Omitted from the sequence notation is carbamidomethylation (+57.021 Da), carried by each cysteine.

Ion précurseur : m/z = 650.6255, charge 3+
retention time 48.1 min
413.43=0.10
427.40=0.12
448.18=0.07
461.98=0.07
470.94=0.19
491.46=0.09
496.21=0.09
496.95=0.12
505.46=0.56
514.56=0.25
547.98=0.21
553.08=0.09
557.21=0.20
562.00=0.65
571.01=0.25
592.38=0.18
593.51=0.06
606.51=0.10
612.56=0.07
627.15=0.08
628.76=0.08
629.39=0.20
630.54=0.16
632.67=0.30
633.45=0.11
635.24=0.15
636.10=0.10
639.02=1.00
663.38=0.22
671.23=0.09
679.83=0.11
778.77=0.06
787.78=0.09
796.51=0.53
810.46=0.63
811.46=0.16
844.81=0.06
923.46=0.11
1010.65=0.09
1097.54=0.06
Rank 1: DFNHDSHSSIFATDQTK
Probability correct: 99%
Mods: none; Chemical formula: C83H120N24O31; Monoisotopic mass: 1948.8551 Da; Precursor error: -0.2 ppm; Matched intensity: 54%; Bonds covered: 10 of 16; Organism: Rhizobium leguminosarum; Stretches of unproven order: N3-D5, S6-H7, D14-K17
Assigned peaks: b7^2+ 427.40, b8^2+ 470.94, y4 491.46, b4-H2O 496.21, b9-H2O^2+ or y9^2+ 505.46, b9^2+ 514.56, b10-H2O^2+ 562.00, b10^2+ 571.01, y5 592.38, y5 isotope 593.51, y16^3+ 612.56, b5 629.39, y6 663.38, b12^2+ 679.83, y14^2+ or b14^2+ 787.78, y7 810.46, y7 isotope 811.46, y15^2+ 844.81, y8 923.46, y9 1010.65, y10 1097.54

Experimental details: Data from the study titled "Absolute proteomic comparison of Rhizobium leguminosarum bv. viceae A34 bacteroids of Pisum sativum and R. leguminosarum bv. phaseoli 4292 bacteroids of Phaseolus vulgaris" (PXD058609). The sample: material: root nodule bacteroids. Protease used: trypsin. Instrument used: LTQ Orbitrap. Fragmentation used: CID. Low-resolution MS/MS; allow 0.5 m/z on fragment masses.